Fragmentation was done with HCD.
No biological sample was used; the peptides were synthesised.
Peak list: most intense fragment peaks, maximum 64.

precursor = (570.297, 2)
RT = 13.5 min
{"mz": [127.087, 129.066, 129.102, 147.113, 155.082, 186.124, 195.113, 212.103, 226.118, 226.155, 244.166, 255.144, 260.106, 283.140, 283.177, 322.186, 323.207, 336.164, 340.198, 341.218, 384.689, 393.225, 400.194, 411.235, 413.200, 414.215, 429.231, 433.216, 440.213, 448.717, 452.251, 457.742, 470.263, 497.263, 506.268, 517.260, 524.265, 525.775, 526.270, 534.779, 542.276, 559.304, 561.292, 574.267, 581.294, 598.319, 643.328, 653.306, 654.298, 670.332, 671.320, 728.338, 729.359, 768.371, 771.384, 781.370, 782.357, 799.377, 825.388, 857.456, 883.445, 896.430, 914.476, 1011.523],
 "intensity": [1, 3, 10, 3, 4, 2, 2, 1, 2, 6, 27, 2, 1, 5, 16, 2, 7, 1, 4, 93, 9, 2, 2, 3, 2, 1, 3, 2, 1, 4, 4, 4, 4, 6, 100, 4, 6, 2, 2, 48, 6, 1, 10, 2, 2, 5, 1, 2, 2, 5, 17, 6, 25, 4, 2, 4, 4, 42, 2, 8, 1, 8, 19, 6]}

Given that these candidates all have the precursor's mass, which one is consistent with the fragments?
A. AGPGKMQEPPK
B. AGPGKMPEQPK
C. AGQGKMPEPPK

A; AGPGKMQEPPK.

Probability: 99%
Assigned peaks:
127.087 internal GP-28
129.066 b2
129.102 y1-18
147.113 y1
155.082 internal GP
186.124 internal GK
195.113 internal PP
212.103 internal GPG
226.118 b3
226.155 y2-18
244.166 y2
255.144 a4
260.106 internal MQ
283.140 b4
283.177 internal PGK
323.207 y3-18
340.198 internal GPGK
341.218 y3
393.225 b5-18
400.194 b8^2
411.235 b5
414.215 internal PGKM
429.231 y7^2
448.717 b9^2
452.251 y4-18
457.742 y8^2
470.263 y4
497.263 y9-18^2
506.268 y9^2
524.265 b6-18
525.775 y10-18^2
526.270 y10-17^2
534.779 y10^2
542.276 b6
561.292 prec-18^2
581.294 y5-17
598.319 y5
653.306 b7-17
670.332 b7
671.320 internal PGKMQE
729.359 y6
771.384 a8
781.370 b8-18
782.357 b8-17
799.377 b8
857.456 y7
896.430 b9
914.476 y8
1011.523 y9